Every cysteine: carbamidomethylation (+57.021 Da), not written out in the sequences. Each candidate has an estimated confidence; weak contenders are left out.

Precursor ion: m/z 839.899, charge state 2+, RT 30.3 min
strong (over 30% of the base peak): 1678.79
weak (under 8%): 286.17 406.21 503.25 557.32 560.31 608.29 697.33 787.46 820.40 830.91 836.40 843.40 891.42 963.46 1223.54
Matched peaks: 406.21: y3 +CVK; 608.29: y5 +AM; 836.40: y7 +DI; 843.40: b7; 1678.79: precursor
Best candidate: TNNRLEDDIAMCVK - 60%
Precursor neutral mass: 1677.783 Da

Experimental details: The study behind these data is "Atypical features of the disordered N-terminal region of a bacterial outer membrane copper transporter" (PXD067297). The sample was prepared from Caulobacter vibrioides NA1000. The sample: strain: NA1000; medium: PYE. Protease used: trypsin. Spectrometer: timsTOF Pro.